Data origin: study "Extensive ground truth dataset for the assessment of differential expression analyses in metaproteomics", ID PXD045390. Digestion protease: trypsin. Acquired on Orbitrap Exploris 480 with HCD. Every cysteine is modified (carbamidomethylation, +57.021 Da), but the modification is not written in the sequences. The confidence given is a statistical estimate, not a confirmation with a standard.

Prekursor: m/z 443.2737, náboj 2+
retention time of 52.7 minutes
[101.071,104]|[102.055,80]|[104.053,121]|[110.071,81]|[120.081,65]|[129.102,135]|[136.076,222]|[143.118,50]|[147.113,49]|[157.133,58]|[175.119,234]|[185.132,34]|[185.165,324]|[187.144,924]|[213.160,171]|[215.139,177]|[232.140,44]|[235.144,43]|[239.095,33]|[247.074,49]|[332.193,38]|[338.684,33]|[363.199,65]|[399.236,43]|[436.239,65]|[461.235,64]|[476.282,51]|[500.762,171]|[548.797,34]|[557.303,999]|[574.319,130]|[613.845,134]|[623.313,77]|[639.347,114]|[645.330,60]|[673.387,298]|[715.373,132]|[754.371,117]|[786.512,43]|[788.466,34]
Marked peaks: 147.113 y1 +K | 332.193 y3 +QG | 461.235 y4 +E | 574.319 y5 +I | 673.387 y6 +V | 213.160 b2 +VL | 129.102 y1-H2O | 185.165 a2 | 101.071 imm. Q | 102.055 imm. E
Peptide: VLVIEQGK
Conf.: secure, 99%
Alternatives: n/a
Modified residues: none | Molecular formula: C40H72N10O12 | Matched intensity: 24% | Backbone bonds with an ion: 5 of 7 | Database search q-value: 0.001 | Observed mass: 884.533 Da | Order not shown by the fragments: V1-L2, Q6-G7
Apparently also in the isolation window: MDYISTR, 2+, precursor 443.21. Ions: 175.119 y1 | 247.074 b2 | 363.199 y3 | 476.282 y4 | 639.347 y5 | 754.371 y6